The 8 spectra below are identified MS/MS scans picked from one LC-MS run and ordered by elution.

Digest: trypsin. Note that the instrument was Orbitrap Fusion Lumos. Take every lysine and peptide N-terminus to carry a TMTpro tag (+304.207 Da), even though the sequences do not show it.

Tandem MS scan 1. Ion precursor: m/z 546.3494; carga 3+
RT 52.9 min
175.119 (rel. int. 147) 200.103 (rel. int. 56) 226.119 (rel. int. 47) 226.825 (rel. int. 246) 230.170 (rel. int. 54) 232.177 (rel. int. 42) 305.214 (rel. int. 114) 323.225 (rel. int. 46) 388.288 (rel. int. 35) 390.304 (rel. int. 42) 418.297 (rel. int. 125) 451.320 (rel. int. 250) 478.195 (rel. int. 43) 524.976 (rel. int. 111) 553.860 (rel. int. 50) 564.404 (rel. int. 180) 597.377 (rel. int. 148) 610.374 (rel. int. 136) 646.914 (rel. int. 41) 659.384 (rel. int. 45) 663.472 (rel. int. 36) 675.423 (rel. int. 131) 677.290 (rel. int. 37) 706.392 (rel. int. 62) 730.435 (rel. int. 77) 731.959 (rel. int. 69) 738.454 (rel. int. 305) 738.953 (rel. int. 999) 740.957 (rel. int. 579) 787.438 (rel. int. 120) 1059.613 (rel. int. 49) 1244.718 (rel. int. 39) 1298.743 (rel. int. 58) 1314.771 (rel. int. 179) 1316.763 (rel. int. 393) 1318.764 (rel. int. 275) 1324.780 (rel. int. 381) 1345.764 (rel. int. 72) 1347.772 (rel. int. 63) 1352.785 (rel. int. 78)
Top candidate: IKGAAGSVGLR
Match confidence: 0.99
Formula: C60[13C]14H131N17[15N]4O19
Share of listed intensity explained: 20%
Backbone bonds with an ion: 8 of 10
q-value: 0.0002
Stretches of unproven order: G3-A4, A5-G6
Fragment matches:
175.119 (rel. int. 147) [y1] 200.103 (rel. int. 56) [unknown] 226.119 (rel. int. 47) [unknown] 226.825 (rel. int. 246) [unknown] 230.170 (rel. int. 54) [unknown] 232.177 (rel. int. 42) [unknown] 305.214 (rel. int. 114) [whole tag] 323.225 (rel. int. 46) [unknown] 388.288 (rel. int. 35) [unknown] 390.304 (rel. int. 42) [a1] 418.297 (rel. int. 125) [b1] 451.320 (rel. int. 250) [unknown] 478.195 (rel. int. 43) [unknown] 524.976 (rel. int. 111) [unknown] 553.860 (rel. int. 50) [b6^2] 564.404 (rel. int. 180) [unknown] 597.377 (rel. int. 148) [b7^2] 610.374 (rel. int. 136) [y10^2] 646.914 (rel. int. 41) [b8^2] 659.384 (rel. int. 45) [y7] 663.472 (rel. int. 36) [unknown] 675.423 (rel. int. 131) [b9^2] 677.290 (rel. int. 37) [unknown] 706.392 (rel. int. 62) [unknown] 730.435 (rel. int. 77) [unknown] 731.959 (rel. int. 69) [b10^2] 738.454 (rel. int. 305) [unknown] 738.953 (rel. int. 999) [unknown] 740.957 (rel. int. 579) [unknown] 787.438 (rel. int. 120) [y9] 1059.613 (rel. int. 49) [unknown] 1244.718 (rel. int. 39) [unknown] 1298.743 (rel. int. 58) [unknown] 1314.771 (rel. int. 179) [unknown] 1316.763 (rel. int. 393) [unknown] 1318.764 (rel. int. 275) [unknown] 1324.780 (rel. int. 381) [unknown] 1345.764 (rel. int. 72) [unknown] 1347.772 (rel. int. 63) [unknown] 1352.785 (rel. int. 78) [unknown]

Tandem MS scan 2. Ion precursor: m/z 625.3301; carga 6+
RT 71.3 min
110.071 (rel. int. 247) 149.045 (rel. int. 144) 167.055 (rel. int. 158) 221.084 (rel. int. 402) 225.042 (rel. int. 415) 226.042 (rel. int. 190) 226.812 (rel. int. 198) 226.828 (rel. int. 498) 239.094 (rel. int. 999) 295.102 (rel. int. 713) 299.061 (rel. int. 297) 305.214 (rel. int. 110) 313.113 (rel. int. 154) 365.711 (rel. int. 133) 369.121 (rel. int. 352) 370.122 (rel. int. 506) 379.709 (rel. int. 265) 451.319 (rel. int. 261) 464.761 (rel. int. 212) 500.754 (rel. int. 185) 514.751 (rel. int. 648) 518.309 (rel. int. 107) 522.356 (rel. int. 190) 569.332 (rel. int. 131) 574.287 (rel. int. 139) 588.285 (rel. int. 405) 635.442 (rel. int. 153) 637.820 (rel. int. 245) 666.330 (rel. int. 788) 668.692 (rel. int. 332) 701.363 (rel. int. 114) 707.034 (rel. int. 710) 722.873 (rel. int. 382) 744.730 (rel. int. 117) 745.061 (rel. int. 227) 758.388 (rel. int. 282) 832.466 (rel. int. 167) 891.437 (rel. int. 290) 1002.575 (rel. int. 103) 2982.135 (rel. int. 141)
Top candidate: GLADDDHFVGLAIDEDRQPELTAERVEK
Match confidence: 0.90
Formula: C150[13C]14H262N40[15N]4O55
Share of listed intensity explained: 43%
Backbone bonds with an ion: 11 of 27
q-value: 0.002
Stretches of unproven order: G1-D6, E15-T22, A23-E27
Fragment matches:
110.071 (rel. int. 247) [immonium H] 149.045 (rel. int. 144) [unknown] 167.055 (rel. int. 158) [unknown] 221.084 (rel. int. 402) [unknown] 225.042 (rel. int. 415) [unknown] 226.042 (rel. int. 190) [unknown] 226.812 (rel. int. 198) [unknown] 226.828 (rel. int. 498) [unknown] 239.094 (rel. int. 999) [unknown] 295.102 (rel. int. 713) [unknown] 299.061 (rel. int. 297) [unknown] 305.214 (rel. int. 110) [whole tag] 313.113 (rel. int. 154) [unknown] 365.711 (rel. int. 133) [unknown] 369.121 (rel. int. 352) [unknown] 370.122 (rel. int. 506) [unknown] 379.709 (rel. int. 265) [unknown] 451.319 (rel. int. 261) [y1] 464.761 (rel. int. 212) [unknown] 500.754 (rel. int. 185) [unknown] 514.751 (rel. int. 648) [b7^2] 518.309 (rel. int. 107) [y6^2] 522.356 (rel. int. 190) [unknown] 569.332 (rel. int. 131) [unknown] 574.287 (rel. int. 139) [unknown] 588.285 (rel. int. 405) [b8^2] 635.442 (rel. int. 153) [unknown] 637.820 (rel. int. 245) [b9^2] 666.330 (rel. int. 788) [b10^2] 668.692 (rel. int. 332) [y14^3] 701.363 (rel. int. 114) [unknown] 707.034 (rel. int. 710) [y15^3] 722.873 (rel. int. 382) [b11^2] 744.730 (rel. int. 117) [y16^3] 745.061 (rel. int. 227) [y16^3 isotope] 758.388 (rel. int. 282) [b12^2] 832.466 (rel. int. 167) [unknown] 891.437 (rel. int. 290) [b6] 1002.575 (rel. int. 103) [unknown] 2982.135 (rel. int. 141) [unknown]

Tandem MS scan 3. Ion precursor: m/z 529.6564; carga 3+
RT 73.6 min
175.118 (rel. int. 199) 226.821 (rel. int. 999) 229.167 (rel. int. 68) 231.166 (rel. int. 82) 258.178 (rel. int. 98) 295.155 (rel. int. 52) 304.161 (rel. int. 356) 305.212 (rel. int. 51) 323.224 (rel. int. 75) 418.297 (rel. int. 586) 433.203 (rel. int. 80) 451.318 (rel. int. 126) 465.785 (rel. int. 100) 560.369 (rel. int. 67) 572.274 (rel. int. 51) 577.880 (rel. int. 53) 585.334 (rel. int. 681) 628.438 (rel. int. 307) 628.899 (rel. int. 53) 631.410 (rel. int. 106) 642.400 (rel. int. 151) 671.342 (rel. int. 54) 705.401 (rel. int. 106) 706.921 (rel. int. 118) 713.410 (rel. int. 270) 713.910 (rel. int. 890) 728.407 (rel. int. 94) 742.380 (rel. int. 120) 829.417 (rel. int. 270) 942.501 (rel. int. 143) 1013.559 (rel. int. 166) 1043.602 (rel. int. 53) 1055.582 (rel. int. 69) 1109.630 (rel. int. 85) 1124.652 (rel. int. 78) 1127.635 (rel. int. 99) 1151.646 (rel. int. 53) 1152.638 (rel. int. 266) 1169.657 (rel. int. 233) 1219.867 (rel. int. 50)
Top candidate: LPLLSAVREER
Match confidence: 0.99
Formula: C64[13C]7H124N18[15N]2O20
Share of listed intensity explained: 51%
Backbone bonds with an ion: 6 of 10
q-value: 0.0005
Stretches of unproven order: P2-L3, L4-V7
Fragment matches:
175.118 (rel. int. 199) [y1] 226.821 (rel. int. 999) [unknown] 229.167 (rel. int. 68) [unknown] 231.166 (rel. int. 82) [unknown] 258.178 (rel. int. 98) [unknown] 295.155 (rel. int. 52) [y4^2] 304.161 (rel. int. 356) [y2] 305.212 (rel. int. 51) [whole tag] 323.224 (rel. int. 75) [unknown] 418.297 (rel. int. 586) [b1] 433.203 (rel. int. 80) [y3] 451.318 (rel. int. 126) [unknown] 465.785 (rel. int. 100) [unknown] 560.369 (rel. int. 67) [unknown] 572.274 (rel. int. 51) [y4-17] 577.880 (rel. int. 53) [b8^2] 585.334 (rel. int. 681) [y10^2] 628.438 (rel. int. 307) [b3] 628.899 (rel. int. 53) [unknown] 631.410 (rel. int. 106) [unknown] 642.400 (rel. int. 151) [b9^2] 671.342 (rel. int. 54) [y5-17] 705.401 (rel. int. 106) [unknown] 706.921 (rel. int. 118) [b10^2] 713.410 (rel. int. 270) [unknown] 713.910 (rel. int. 890) [unknown] 728.407 (rel. int. 94) [unknown] 742.380 (rel. int. 120) [y6-17] 829.417 (rel. int. 270) [y7-17] 942.501 (rel. int. 143) [y8-17] 1013.559 (rel. int. 166) [unknown] 1043.602 (rel. int. 53) [unknown] 1055.582 (rel. int. 69) [y9-17] 1109.630 (rel. int. 85) [unknown] 1124.652 (rel. int. 78) [unknown] 1127.635 (rel. int. 99) [unknown] 1151.646 (rel. int. 53) [y10-18] 1152.638 (rel. int. 266) [y10-17] 1169.657 (rel. int. 233) [y10] 1219.867 (rel. int. 50) [unknown]

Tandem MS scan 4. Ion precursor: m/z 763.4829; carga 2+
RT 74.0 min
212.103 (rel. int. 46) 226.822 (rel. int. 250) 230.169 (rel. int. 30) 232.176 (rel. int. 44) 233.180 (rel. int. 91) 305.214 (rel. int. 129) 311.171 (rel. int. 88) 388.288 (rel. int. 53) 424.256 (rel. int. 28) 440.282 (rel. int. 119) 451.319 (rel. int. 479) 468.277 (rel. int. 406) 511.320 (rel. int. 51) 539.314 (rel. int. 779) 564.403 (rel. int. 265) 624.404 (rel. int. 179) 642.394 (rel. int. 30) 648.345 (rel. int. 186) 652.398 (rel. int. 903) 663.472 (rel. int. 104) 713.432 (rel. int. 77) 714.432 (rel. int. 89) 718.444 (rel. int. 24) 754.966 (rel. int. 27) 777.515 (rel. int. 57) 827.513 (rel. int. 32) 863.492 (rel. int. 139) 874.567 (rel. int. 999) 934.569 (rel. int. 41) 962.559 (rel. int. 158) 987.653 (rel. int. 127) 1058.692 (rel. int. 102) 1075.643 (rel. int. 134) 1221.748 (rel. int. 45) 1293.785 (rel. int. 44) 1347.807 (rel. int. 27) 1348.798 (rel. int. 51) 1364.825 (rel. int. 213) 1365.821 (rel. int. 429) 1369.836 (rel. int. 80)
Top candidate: YALPNVIK
Match confidence: 0.99
Formula: C60[13C]14H122N12[15N]4O17
Share of listed intensity explained: 75%
Backbone bonds with an ion: 7 of 7
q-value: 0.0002
Stretches of unproven order: none
Fragment matches:
212.103 (rel. int. 46) [internal PN] 226.822 (rel. int. 250) [unknown] 230.169 (rel. int. 30) [unknown] 232.176 (rel. int. 44) [unknown] 233.180 (rel. int. 91) [unknown] 305.214 (rel. int. 129) [whole tag] 311.171 (rel. int. 88) [internal PNV] 388.288 (rel. int. 53) [unknown] 424.256 (rel. int. 28) [internal LPNV] 440.282 (rel. int. 119) [a1] 451.319 (rel. int. 479) [y1] 468.277 (rel. int. 406) [b1] 511.320 (rel. int. 51) [a2] 539.314 (rel. int. 779) [b2] 564.403 (rel. int. 265) [y2] 624.404 (rel. int. 179) [a3] 642.394 (rel. int. 30) [unknown] 648.345 (rel. int. 186) [unknown] 652.398 (rel. int. 903) [b3] 663.472 (rel. int. 104) [y3] 713.432 (rel. int. 77) [unknown] 714.432 (rel. int. 89) [unknown] 718.444 (rel. int. 24) [unknown] 754.966 (rel. int. 27) [precursor-17^2] 777.515 (rel. int. 57) [y4] 827.513 (rel. int. 32) [unknown] 863.492 (rel. int. 139) [b5] 874.567 (rel. int. 999) [y5] 934.569 (rel. int. 41) [a6] 962.559 (rel. int. 158) [b6] 987.653 (rel. int. 127) [y6] 1058.692 (rel. int. 102) [y7] 1075.643 (rel. int. 134) [b7] 1221.748 (rel. int. 45) [unknown] 1293.785 (rel. int. 44) [unknown] 1347.807 (rel. int. 27) [unknown] 1348.798 (rel. int. 51) [unknown] 1364.825 (rel. int. 213) [unknown] 1365.821 (rel. int. 429) [unknown] 1369.836 (rel. int. 80) [unknown]

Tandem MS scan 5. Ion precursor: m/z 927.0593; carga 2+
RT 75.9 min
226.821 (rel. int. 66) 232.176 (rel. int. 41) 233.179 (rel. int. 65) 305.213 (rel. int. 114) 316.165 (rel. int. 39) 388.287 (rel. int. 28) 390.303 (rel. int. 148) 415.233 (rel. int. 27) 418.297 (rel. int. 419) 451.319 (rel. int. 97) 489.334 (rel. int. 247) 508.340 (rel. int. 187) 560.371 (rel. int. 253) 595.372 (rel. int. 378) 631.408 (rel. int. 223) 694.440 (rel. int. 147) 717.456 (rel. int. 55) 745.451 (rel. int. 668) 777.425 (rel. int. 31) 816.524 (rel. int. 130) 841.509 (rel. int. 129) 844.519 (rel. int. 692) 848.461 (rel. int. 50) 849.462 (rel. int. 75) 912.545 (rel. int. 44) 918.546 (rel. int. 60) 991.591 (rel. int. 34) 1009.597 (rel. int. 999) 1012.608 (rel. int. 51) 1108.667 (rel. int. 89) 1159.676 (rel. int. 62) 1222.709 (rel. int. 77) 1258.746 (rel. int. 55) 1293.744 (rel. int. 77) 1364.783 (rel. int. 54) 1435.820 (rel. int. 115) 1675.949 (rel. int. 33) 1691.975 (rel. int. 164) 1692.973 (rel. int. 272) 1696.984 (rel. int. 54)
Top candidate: IAAANVPAFVSGK
Match confidence: 0.99
Formula: C73[13C]14H143N17[15N]4O22
Share of listed intensity explained: 87%
Backbone bonds with an ion: 12 of 12
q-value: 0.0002
Stretches of unproven order: none
Fragment matches:
226.821 (rel. int. 66) [unknown] 232.176 (rel. int. 41) [unknown] 233.179 (rel. int. 65) [unknown] 305.213 (rel. int. 114) [whole tag] 316.165 (rel. int. 39) [internal PAF] 388.287 (rel. int. 28) [unknown] 390.303 (rel. int. 148) [a1] 415.233 (rel. int. 27) [internal VPAF] 418.297 (rel. int. 419) [b1] 451.319 (rel. int. 97) [y1] 489.334 (rel. int. 247) [b2] 508.340 (rel. int. 187) [y2] 560.371 (rel. int. 253) [b3] 595.372 (rel. int. 378) [y3] 631.408 (rel. int. 223) [b4] 694.440 (rel. int. 147) [y4] 717.456 (rel. int. 55) [a5] 745.451 (rel. int. 668) [b5] 777.425 (rel. int. 31) [unknown] 816.524 (rel. int. 130) [a6] 841.509 (rel. int. 129) [y5] 844.519 (rel. int. 692) [b6] 848.461 (rel. int. 50) [unknown] 849.462 (rel. int. 75) [unknown] 912.545 (rel. int. 44) [y6] 918.546 (rel. int. 60) [precursor-17^2] 991.591 (rel. int. 34) [y7-18] 1009.597 (rel. int. 999) [y7] 1012.608 (rel. int. 51) [b8] 1108.667 (rel. int. 89) [y8] 1159.676 (rel. int. 62) [b9] 1222.709 (rel. int. 77) [y9] 1258.746 (rel. int. 55) [b10] 1293.744 (rel. int. 77) [y10] 1364.783 (rel. int. 54) [y11] 1435.820 (rel. int. 115) [y12] 1675.949 (rel. int. 33) [unknown] 1691.975 (rel. int. 164) [unknown] 1692.973 (rel. int. 272) [unknown] 1696.984 (rel. int. 54) [unknown]

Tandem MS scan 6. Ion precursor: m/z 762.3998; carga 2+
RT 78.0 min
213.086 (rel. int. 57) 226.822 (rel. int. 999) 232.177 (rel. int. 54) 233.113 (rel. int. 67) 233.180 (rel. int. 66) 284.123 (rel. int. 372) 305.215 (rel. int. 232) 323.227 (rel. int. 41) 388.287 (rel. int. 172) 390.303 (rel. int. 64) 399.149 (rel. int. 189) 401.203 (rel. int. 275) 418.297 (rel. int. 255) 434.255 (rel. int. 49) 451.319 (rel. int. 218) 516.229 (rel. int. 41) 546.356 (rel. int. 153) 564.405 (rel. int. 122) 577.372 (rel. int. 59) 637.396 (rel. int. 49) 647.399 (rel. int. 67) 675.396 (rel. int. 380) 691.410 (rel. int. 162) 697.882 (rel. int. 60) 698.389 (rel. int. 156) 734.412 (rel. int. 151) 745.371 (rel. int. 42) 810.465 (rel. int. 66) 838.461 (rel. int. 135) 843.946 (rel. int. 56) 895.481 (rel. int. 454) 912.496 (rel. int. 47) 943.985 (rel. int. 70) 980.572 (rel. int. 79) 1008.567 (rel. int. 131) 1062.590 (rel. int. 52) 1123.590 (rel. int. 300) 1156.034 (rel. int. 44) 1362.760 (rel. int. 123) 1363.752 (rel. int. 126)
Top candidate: LQEYGIDPADV
Match confidence: 0.99
Formula: C62[13C]7H107N13[15N]2O23
Share of listed intensity explained: 52%
Backbone bonds with an ion: 8 of 10
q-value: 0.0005
Stretches of unproven order: P8-A9, D10-V11
Fragment matches:
213.086 (rel. int. 57) [unknown] 226.822 (rel. int. 999) [unknown] 232.177 (rel. int. 54) [unknown] 233.113 (rel. int. 67) [y2] 233.180 (rel. int. 66) [unknown] 284.123 (rel. int. 372) [internal DPA] 305.215 (rel. int. 232) [whole tag] 323.227 (rel. int. 41) [unknown] 388.287 (rel. int. 172) [unknown] 390.303 (rel. int. 64) [a1] 399.149 (rel. int. 189) [internal DPAD] 401.203 (rel. int. 275) [y4] 418.297 (rel. int. 255) [b1] 434.255 (rel. int. 49) [unknown] 451.319 (rel. int. 218) [unknown] 516.229 (rel. int. 41) [y5] 546.356 (rel. int. 153) [b2] 564.405 (rel. int. 122) [unknown] 577.372 (rel. int. 59) [unknown] 637.396 (rel. int. 49) [unknown] 647.399 (rel. int. 67) [a3] 675.396 (rel. int. 380) [b3] 691.410 (rel. int. 162) [unknown] 697.882 (rel. int. 60) [unknown] 698.389 (rel. int. 156) [unknown] 734.412 (rel. int. 151) [unknown] 745.371 (rel. int. 42) [unknown] 810.465 (rel. int. 66) [a4] 838.461 (rel. int. 135) [b4] 843.946 (rel. int. 56) [unknown] 895.481 (rel. int. 454) [b5] 912.496 (rel. int. 47) [unknown] 943.985 (rel. int. 70) [unknown] 980.572 (rel. int. 79) [a6] 1008.567 (rel. int. 131) [b6] 1062.590 (rel. int. 52) [unknown] 1123.590 (rel. int. 300) [b7] 1156.034 (rel. int. 44) [unknown] 1362.760 (rel. int. 123) [unknown] 1363.752 (rel. int. 126) [unknown]

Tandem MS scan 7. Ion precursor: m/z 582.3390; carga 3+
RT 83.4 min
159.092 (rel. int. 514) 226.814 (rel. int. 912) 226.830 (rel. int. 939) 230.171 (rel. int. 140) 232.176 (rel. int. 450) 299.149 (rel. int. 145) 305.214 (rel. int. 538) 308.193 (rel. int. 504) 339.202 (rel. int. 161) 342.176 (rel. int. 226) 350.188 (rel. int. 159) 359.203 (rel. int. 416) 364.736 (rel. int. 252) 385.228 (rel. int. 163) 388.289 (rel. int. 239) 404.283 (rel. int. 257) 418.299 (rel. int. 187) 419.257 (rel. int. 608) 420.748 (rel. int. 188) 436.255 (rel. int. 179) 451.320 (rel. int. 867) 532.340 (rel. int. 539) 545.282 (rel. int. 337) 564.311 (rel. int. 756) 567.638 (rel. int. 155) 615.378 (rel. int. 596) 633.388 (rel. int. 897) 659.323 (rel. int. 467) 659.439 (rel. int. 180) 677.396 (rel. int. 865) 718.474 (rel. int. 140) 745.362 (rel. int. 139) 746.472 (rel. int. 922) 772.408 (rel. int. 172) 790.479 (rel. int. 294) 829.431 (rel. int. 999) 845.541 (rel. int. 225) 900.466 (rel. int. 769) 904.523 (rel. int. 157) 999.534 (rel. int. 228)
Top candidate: NLTLVAGINWPSR
Match confidence: 0.99
Formula: C73[13C]7H130N20[15N]2O21
Share of listed intensity explained: 51%
Backbone bonds with an ion: 10 of 12
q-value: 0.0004
Stretches of unproven order: P11-R13
Fragment matches:
159.092 (rel. int. 514) [immonium W] 226.814 (rel. int. 912) [unknown] 226.830 (rel. int. 939) [unknown] 230.171 (rel. int. 140) [unknown] 232.176 (rel. int. 450) [unknown] 299.149 (rel. int. 145) [unknown] 305.214 (rel. int. 538) [whole tag] 308.193 (rel. int. 504) [unknown] 339.202 (rel. int. 161) [unknown] 342.176 (rel. int. 226) [y3-17] 350.188 (rel. int. 159) [unknown] 359.203 (rel. int. 416) [y3] 364.736 (rel. int. 252) [unknown] 385.228 (rel. int. 163) [unknown] 388.289 (rel. int. 239) [unknown] 404.283 (rel. int. 257) [unknown] 418.299 (rel. int. 187) [unknown] 419.257 (rel. int. 608) [b1] 420.748 (rel. int. 188) [unknown] 436.255 (rel. int. 179) [unknown] 451.320 (rel. int. 867) [unknown] 532.340 (rel. int. 539) [b2] 545.282 (rel. int. 337) [y4] 564.311 (rel. int. 756) [unknown] 567.638 (rel. int. 155) [unknown] 615.378 (rel. int. 596) [b3-18] 633.388 (rel. int. 897) [b3] 659.323 (rel. int. 467) [y5] 659.439 (rel. int. 180) [unknown] 677.396 (rel. int. 865) [unknown] 718.474 (rel. int. 140) [a4] 745.362 (rel. int. 139) [unknown] 746.472 (rel. int. 922) [b4] 772.408 (rel. int. 172) [y6] 790.479 (rel. int. 294) [unknown] 829.431 (rel. int. 999) [y7] 845.541 (rel. int. 225) [b5] 900.466 (rel. int. 769) [y8] 904.523 (rel. int. 157) [unknown] 999.534 (rel. int. 228) [y9]

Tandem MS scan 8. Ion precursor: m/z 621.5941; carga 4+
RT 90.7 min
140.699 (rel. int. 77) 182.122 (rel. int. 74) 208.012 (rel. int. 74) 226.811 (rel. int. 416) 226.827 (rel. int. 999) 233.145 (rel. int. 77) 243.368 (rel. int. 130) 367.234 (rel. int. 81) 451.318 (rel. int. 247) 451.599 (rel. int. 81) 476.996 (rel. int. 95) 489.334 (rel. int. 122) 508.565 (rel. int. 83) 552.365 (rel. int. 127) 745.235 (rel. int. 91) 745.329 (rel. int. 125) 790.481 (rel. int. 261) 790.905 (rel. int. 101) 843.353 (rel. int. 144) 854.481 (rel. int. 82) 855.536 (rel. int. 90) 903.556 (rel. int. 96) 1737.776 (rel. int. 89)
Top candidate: IAMLGIPPSDMSIDWTK
Match confidence: 0.90
Formula: C100[13C]14H185N21[15N]4O31S2
Share of listed intensity explained: 25%
Backbone bonds with an ion: 5 of 16
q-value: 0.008
Stretches of unproven order: I1-A2, M3-G5, P7-W15
Fragment matches:
140.699 (rel. int. 77) [unknown] 182.122 (rel. int. 74) [unknown] 208.012 (rel. int. 74) [unknown] 226.811 (rel. int. 416) [unknown] 226.827 (rel. int. 999) [unknown] 233.145 (rel. int. 77) [unknown] 243.368 (rel. int. 130) [unknown] 367.234 (rel. int. 81) [unknown] 451.318 (rel. int. 247) [y1] 451.599 (rel. int. 81) [unknown] 476.996 (rel. int. 95) [unknown] 489.334 (rel. int. 122) [b2] 508.565 (rel. int. 83) [unknown] 552.365 (rel. int. 127) [y2] 745.235 (rel. int. 91) [unknown] 745.329 (rel. int. 125) [unknown] 790.481 (rel. int. 261) [b5] 790.905 (rel. int. 101) [y11^2] 843.353 (rel. int. 144) [unknown] 854.481 (rel. int. 82) [unknown] 855.536 (rel. int. 90) [unknown] 903.556 (rel. int. 96) [b6] 1737.776 (rel. int. 89) [unknown]